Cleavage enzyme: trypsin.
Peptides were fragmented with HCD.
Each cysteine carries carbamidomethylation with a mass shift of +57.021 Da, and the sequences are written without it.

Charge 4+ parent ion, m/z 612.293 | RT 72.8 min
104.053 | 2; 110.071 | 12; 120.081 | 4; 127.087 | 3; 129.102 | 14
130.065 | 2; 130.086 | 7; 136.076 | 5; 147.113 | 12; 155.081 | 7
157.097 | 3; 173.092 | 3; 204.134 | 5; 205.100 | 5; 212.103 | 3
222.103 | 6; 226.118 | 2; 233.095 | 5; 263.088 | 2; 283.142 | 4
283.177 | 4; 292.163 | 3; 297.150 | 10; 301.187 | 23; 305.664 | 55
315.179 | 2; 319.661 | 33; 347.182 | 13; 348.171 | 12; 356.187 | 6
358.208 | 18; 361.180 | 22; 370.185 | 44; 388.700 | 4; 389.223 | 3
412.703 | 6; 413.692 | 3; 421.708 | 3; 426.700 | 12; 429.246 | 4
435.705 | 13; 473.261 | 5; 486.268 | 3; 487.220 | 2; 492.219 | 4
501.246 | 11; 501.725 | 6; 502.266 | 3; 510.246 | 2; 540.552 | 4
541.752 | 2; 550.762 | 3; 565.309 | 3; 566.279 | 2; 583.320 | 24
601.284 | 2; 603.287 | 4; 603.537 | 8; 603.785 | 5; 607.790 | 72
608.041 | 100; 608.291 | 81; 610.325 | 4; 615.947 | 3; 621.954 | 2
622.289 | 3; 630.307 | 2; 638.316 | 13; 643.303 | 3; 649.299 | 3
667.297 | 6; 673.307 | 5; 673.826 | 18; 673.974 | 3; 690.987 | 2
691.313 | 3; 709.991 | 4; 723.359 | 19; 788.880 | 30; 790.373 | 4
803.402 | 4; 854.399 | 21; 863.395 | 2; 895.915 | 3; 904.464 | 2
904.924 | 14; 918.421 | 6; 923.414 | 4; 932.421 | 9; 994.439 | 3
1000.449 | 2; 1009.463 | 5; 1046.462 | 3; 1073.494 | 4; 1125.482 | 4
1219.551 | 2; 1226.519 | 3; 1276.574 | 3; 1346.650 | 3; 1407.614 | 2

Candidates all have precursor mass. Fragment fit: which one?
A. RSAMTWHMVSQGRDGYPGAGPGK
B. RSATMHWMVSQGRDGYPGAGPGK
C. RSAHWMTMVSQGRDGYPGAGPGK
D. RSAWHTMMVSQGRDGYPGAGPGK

Option: D; peptide: RSAWHTMMVSQGRDGYPGAGPGK. Looking at matched b and y ions, we get 25 for A, 25 for B, 28 for C and 30 for D.

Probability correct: 99%
Annotated peaks: 608.041 [prec-NH3++++]; 608.291 [prec-NH3++++ 13C]; 607.790 [prec-H2O++++]; 370.185 [b6++]; 319.661 [b5++]; 788.880 [y16++]; 583.320 [y7]; 301.187 [y3]; 361.180 [b6-H2O++]; 854.399 [y17++]; 723.359 [y15++]; 358.208 [y4]; 673.826 [y14++]; 904.924 [y18++]; 129.102 [y1-H2O]; 435.705 [b7++]; 638.316 [b5]; 110.071 [H immonium]; 147.113 [y1]; 426.700 [b7-H2O++]; 932.421 [b16++]; 155.081 [internal-PG]; 130.086 [y1-NH3]; 204.134 [y2]; 205.100 [internal-TM-CO]; 136.076 [Y immonium]; 233.095 [internal-TM]; 673.307 [b18+++]; 1009.463 [b18++]; 429.246 [y5]; 923.414 [b16-H2O++]; 283.142 [internal-PGAG]; 492.219 [b8-H2O++]; 803.402 [y9]; 1073.494 [b20++]; 283.177 [y3-H2O]; 622.289 [b16+++ 13C]; 292.163 [y7++]; 486.268 [y6]; 550.762 [b9++]; 127.087 [internal-PG-CO]; 1346.650 [y14]; 649.299 [y19+++]; 212.103 [internal-GPG]; 895.915 [y18-H2O++]; 226.118 [internal-PGA]; 566.279 [y12++]; 621.954 [b16+++]; 630.307 [y13++]; 104.053 [M immonium]; 263.088 [internal-MM]; 1000.449 [b18-H2O++]; 541.752 [b9-H2O++]; 315.179 [b3]; 510.246 [b13+++]